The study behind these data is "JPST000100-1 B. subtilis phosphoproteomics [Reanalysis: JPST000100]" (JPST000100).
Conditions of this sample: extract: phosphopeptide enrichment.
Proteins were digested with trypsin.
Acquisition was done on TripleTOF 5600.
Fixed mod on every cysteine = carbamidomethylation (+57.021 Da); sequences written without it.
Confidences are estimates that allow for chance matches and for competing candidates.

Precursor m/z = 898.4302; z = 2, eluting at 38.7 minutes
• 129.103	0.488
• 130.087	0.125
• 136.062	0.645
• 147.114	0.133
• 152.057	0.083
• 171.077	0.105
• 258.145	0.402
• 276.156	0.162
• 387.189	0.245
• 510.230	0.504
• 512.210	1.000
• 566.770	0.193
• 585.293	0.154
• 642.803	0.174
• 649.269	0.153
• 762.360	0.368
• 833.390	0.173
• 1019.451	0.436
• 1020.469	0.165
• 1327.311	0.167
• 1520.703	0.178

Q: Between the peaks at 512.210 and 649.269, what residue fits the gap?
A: They sit 137.059 apart, and that matches histidine (H) (residue mass 137.059).

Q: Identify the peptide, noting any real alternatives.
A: {"[-17.0265]-QREDHIAGEITSAEEK": "99%"}

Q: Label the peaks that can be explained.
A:
129.103 y1-H2O
130.087 y1-NH3
147.114 y1
258.145 y2-H2O
276.156 y2
387.189 y3-H2O
510.230 b9(2+)
512.210 b4
566.770 b10(2+)
649.269 b5
762.360 b6
833.390 b7
1019.451 b9
1520.703 b14

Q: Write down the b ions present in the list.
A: b4, b5, b6, b7, b9, b10 and b14.

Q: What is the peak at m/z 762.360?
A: The peak at m/z 762.360 is b6: the first 6 residues (QREDHI), charge 1+.

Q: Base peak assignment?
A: The peak at m/z 512.210 is the ion b4, which here means the first 4 residues (QRED), charge 1+.

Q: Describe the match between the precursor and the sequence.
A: Computed m/z 898.4265, giving +4.1 ppm error.